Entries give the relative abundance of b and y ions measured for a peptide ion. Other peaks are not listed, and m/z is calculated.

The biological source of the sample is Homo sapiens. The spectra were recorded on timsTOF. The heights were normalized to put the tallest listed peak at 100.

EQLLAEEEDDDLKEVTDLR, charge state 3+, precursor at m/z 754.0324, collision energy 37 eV
- 258.108: 100 b2
- 371.193: 88 b3
- 1001.994: 78 y17^2
- 504.278: 72 y4
- 430.745: 71 y7^2
- 788.870: 69 y13^2
- 853.392: 62 y14^2
- 555.314: 57 b5
- 860.484: 53 y7
- 888.910: 53 y15^2
- 1066.024: 50 y18^2
- 973.568: 48 y8
- 288.203: 45 y2
- 1088.595: 43 y9
- 724.349: 42 y12^2
- 945.452: 38 y16^2
- 602.314: 34 y10^2
- 684.356: 31 b6
- 603.346: 28 y5
- 484.277: 18 b4
- 1203.622: 14 y10
- 732.389: 7 y6

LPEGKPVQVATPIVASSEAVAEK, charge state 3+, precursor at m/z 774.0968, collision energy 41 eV
- 609.348: 100 b12^2
- 646.341: 89 y6
- 510.298: 78 b10^2
- 560.822: 69 b11^2
- 651.351: 68 y13^2
- 600.827: 66 y12^2
- 715.424: 57 b14^2
- 990.510: 56 y10
- 211.144: 47 b2
- 948.551: 44 b9
- 849.483: 43 b8
- 891.442: 37 y9
- 525.303: 35 b5
- 1103.594: 32 y11
- 1120.636: 32 b11
- 733.373: 30 y7
- 736.404: 30 y15^2
- 820.405: 30 y8
- 1019.588: 30 b10
- 446.261: 28 y4
- 1200.647: 23 y12
- 721.424: 22 b7
- 622.356: 21 b6
- 1301.695: 15 y13

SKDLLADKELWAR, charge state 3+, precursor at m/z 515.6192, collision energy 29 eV
- 432.235: 100 y3
- 674.362: 88 y5
- 1101.605: 79 y9
- 917.484: 67 y7
- 729.409: 58 y12^2
- 444.245: 54 b4
- 494.764: 52 y8^2
- 665.362: 52 y11^2
- 628.366: 51 b6
- 545.319: 42 y4
- 551.306: 42 y9^2
- 557.329: 38 b5
- 743.393: 36 b7
- 607.848: 31 y10^2
- 802.457: 30 y6
- 988.521: 27 y8

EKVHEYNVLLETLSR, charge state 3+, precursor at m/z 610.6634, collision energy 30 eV
- 718.409: 100 y6
- 605.325: 69 y5
- 500.248: 34 b8^2
- 831.493: 34 y7
- 737.388: 31 y12^2
- 258.145: 23 b2
- 999.489: 23 b8
- 556.790: 21 b9^2
- 476.283: 19 y4
- 613.332: 19 b10^2
- 375.235: 19 y3
- 393.693: 15 b6^2
- 450.714: 15 b7^2
- 1112.573: 11 b9
- 930.562: 11 y8
- 900.421: 5 b7

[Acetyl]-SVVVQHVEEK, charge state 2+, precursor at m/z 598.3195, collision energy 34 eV
- 868.452: 100 y7
- 967.521: 56 y8
- 504.266: 38 y4
- 641.325: 38 y5
- 405.198: 37 y3
- 692.373: 30 b6
- 328.187: 14 b3
- 769.384: 13 y6
- 920.484: 12 b8

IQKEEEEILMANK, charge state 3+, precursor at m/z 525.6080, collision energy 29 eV
- 463.233: 100 y4
- 689.401: 99 y6
- 731.366: 93 y12^2
- 332.193: 85 y3
- 379.190: 85 b6^2
- 667.337: 66 y11^2
- 947.487: 63 y8
- 576.317: 60 y5
- 628.330: 60 b5
- 886.415: 59 b7
- 443.711: 51 b7^2
- 818.444: 50 y7
- 499.287: 48 b4
- 261.156: 47 y2
- 1112.583: 40 b9
- 757.373: 33 b6
- 999.499: 19 b8
- 1205.572: 9 y10

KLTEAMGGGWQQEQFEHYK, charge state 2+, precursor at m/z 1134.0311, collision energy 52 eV
- 447.235: 100 y3
- 674.354: 73 b6
- 980.447: 66 y7
- 731.376: 58 b7
- 1479.665: 33 y11
- 543.314: 9 b5

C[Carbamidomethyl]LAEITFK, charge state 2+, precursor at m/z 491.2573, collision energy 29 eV
- 395.229: 100 y3
- 821.477: 99 y7
- 708.393: 97 y6
- 294.181: 77 y2
- 508.313: 48 y4
- 637.356: 47 y5
- 688.333: 39 b6
- 345.159: 30 b3

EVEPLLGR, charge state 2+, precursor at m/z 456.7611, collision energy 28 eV
- 458.309: 100 y4
- 555.361: 96 y5
- 345.224: 60 y3
- 684.404: 60 y6
- 232.140: 40 y2

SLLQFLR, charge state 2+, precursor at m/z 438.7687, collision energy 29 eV
- 676.414: 100 y5
- 563.330: 91 y4
- 435.271: 51 y3
- 288.203: 22 y2
- 789.498: 20 y6

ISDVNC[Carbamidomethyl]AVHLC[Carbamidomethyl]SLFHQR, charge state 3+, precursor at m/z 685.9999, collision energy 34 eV
- 971.954: 100 y16^2
- 440.236: 51 y3
- 1060.536: 47 y8
- 530.771: 47 y8^2
- 870.925: 47 y14^2
- 599.301: 44 y9^2
- 316.150: 43 b3
- 415.219: 43 b4
- 684.354: 41 y11^2
- 928.438: 40 y15^2
- 821.391: 37 y13^2
- 1197.595: 36 y9
- 947.452: 32 y7
- 587.305: 30 y4
- 764.369: 28 y12^2
- 996.457: 26 b9
- 787.421: 17 y6
- 1296.663: 12 y10